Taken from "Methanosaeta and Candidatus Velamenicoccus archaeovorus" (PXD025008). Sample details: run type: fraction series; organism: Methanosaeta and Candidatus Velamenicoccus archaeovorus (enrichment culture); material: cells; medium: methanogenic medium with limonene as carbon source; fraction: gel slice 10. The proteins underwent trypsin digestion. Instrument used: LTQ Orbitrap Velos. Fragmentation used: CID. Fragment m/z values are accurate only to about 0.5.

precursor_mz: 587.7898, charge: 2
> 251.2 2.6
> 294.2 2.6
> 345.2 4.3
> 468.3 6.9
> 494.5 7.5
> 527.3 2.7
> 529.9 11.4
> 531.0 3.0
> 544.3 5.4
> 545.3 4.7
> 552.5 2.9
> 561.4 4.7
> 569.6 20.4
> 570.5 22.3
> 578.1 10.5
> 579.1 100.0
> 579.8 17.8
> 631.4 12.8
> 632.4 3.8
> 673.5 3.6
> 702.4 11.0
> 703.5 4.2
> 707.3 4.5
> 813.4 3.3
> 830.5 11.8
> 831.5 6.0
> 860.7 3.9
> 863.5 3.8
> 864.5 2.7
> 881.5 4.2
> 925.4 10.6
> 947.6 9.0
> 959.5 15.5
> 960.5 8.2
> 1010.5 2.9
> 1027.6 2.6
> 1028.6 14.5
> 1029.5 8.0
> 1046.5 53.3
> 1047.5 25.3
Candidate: KSEQAYSSFK (almost certain)
Molecular formula: C52H79N13O18; Calculated monoisotopic mass: 1173.5666 Da; Share of listed intensity explained: 67%; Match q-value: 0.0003; Observed mass: 1173.565 Da; Order not shown by the fragments: none
Peak identities: {"y2": 294.2, "b3": 345.2, "y4": 468.3, "b5-17": 527.3, "b5": 544.3, "parent-18(2+)": 579.1, "y5": 631.4, "y5 M+1": 632.4, "y6": 702.4, "y6 M+1": 703.5, "b6": 707.3, "y7-17": 813.4, "y7": 830.5, "y7 M+1": 831.5, "b8-18": 863.5, "b8": 881.5, "y8": 959.5, "y8 M+1": 960.5, "b9-18": 1010.5, "b9": 1028.6, "y9": 1046.5, "y9 M+1": 1047.5}